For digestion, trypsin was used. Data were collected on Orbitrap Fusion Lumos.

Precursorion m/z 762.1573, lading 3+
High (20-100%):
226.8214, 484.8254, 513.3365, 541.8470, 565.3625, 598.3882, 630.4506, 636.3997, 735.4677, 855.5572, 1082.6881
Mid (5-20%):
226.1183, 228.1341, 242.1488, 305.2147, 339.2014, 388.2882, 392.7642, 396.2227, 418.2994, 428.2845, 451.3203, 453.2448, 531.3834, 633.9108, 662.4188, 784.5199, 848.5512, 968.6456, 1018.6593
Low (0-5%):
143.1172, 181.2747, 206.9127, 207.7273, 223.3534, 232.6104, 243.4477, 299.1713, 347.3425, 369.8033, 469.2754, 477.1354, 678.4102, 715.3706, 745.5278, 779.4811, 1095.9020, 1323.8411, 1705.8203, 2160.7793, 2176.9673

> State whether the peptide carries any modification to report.
Yes, it carries a TMTpro tag on the N-terminus and a TMTpro tag on K18.

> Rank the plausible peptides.
- [TMTpro]-LLVPGALGGLAGLLVANK[TMTpro], 0.99

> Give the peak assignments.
[(451.3203, "y1"), (565.3625, "y2"), (636.3997, "y3"), (735.4677, "y4"), (848.5512, "y5"), (1018.6593, "y7"), (779.4811, "y14(2+)"), (418.2994, "b1"), (531.3834, "b2"), (630.4506, "b3"), (784.5199, "b5"), (855.5572, "b6"), (968.6456, "b7"), (1082.6881, "b9"), (1323.8411, "b12"), (226.1183, "PGA internal"), (228.1341, "LGG internal"), (242.1488, "GAL internal"), (299.1713, "GALG internal"), (339.2014, "PGAL internal"), (396.2227, "PGALG internal"), (453.2448, "PGALGG internal"), (305.2147, "tag ion")]

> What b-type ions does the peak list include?
b1, b2, b3, b5, b6, b7, b9 and b12.